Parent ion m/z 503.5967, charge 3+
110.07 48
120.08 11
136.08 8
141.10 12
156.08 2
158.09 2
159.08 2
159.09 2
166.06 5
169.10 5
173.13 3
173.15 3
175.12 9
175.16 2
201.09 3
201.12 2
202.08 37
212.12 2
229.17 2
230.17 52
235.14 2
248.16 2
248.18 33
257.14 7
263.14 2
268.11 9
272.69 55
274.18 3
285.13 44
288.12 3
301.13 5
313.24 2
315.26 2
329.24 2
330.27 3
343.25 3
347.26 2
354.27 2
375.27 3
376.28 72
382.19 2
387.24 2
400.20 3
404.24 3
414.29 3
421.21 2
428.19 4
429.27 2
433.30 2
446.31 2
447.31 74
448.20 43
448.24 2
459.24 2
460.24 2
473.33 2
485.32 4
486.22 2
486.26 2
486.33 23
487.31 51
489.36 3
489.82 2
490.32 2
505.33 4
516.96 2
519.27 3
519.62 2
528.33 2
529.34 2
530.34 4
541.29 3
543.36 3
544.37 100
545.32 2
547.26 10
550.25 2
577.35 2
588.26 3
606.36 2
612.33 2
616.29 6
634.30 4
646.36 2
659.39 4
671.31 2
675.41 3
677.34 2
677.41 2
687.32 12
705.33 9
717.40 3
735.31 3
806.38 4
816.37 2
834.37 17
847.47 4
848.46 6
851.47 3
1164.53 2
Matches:
1. FHYVSAEMPAK[TMT6plex]	very strong
Mods: a TMT 6/10/11-plex tag on K11; Backbone bonds with an ion: 9 of 10; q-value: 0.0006; Neutral mass: 1507.768 Da
Matched peaks:
544.37 → y3
447.31 → y2
376.28 → y1
272.69 → y3²⁺
230.17 → tag ion
110.07 → imm. H
285.13 → b2
448.20 → b3
834.37 → b7
141.10 → PA-CO internal
687.32 → b6-H2O
120.08 → imm. F
547.26 → b4
705.33 → b6
136.08 → imm. Y
257.14 → a2
616.29 → b5-H2O
301.13 → HY internal
169.10 → PA internal
634.30 → b5
806.38 → a7
675.41 → y4
288.12 → SAE internal
201.09 → AE internal
400.20 → HYV internal
519.27 → a4
159.08 → SA internal
816.37 → b7-H2O
677.34 → a6
421.21 → YVSA internal
235.14 → YV-CO internal
263.14 → YV internal

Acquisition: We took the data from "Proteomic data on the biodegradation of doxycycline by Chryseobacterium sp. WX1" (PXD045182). Species: Chryseobacterium sp. P567. Conditions of this sample: strain: WX1; material: cells; time: 24 h; medium: doxycycline degradation medium. Proteins were digested with trypsin. Spectra were acquired by HCD fragmentation; the instrument was Orbitrap Exploris 480.